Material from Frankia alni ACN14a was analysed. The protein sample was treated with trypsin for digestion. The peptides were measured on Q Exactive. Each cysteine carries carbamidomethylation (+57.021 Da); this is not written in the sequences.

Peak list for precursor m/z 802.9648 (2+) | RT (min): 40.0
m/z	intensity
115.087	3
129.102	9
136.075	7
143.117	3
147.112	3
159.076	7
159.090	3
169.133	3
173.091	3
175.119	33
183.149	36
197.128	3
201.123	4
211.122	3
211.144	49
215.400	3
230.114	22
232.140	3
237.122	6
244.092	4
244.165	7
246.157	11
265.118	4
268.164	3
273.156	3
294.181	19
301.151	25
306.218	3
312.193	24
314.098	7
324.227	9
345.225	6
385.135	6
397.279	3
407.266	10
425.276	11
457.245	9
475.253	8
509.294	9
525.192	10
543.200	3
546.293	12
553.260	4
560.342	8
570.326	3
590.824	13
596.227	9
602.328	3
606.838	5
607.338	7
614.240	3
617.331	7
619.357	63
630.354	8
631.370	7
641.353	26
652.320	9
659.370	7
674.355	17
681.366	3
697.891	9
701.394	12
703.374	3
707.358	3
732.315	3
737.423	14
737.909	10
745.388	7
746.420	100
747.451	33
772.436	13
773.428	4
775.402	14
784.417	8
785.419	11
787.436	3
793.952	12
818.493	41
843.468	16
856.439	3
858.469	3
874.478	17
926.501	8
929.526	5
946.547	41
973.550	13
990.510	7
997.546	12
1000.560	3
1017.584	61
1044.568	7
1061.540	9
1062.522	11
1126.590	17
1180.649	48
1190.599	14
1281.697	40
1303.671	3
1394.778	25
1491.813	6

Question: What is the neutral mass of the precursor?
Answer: Using (m/z − 1.00728) × 2, the mass is 1603.915 Da.

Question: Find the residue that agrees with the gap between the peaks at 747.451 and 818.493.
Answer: Subtraction gives 71.042, which matches the residue mass of alanine (A) (71.037).

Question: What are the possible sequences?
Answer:
1) IPLTYAQAKPYLAR (99%)

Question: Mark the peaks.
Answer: 136.08 -> imm(Y); 175.12 -> y1+; 183.15 -> a2+; 211.14 -> b2+; 237.12 -> internal TY-CO; 246.16 -> y2+; 265.12 -> internal TY; 294.18 -> internal PLT-H2O; 306.22 -> b3-H2O+; 312.19 -> internal PLT; 324.23 -> b3+; 397.28 -> a4+; 407.27 -> b4-H2O+; 425.28 -> b4+; 475.25 -> internal PLTY; 509.29 -> y9++; 546.29 -> internal PLTYA; 570.33 -> b5-H2O+; 590.82 -> y10++; 602.33 -> y5-NH3+; 619.36 -> y5+; 641.35 -> y11++; 659.37 -> b6+; 674.36 -> internal PLTYAQ; 697.89 -> y12++; 737.42 -> y13-H2O++; 737.91 -> y13-NH3++; 746.42 -> y13++; 747.45 -> y6+; 787.44 -> b7+; 793.95 -> precursor-H2O++; 818.49 -> y7+; 858.47 -> b8+; 929.53 -> y8-NH3+; 946.55 -> y8+; 1000.56 -> y9-NH3+; 1017.58 -> y9+; 1180.65 -> y10+; 1281.70 -> y11+; 1394.78 -> y12+

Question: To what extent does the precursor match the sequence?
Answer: theoretical_mz=802.9616; error=+4.0 ppm.

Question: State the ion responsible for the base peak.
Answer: You are looking at y13++ at m/z 746.420, which corresponds to the last 13 residues (PLTYAQAKPYLAR), charge 2+.

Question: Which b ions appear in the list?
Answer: b2, b3, b4, b6, b7 and b8.

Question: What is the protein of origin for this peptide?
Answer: Uncharacterized protein (FRAAL6236, Q0RCG5), residues 167 to 180.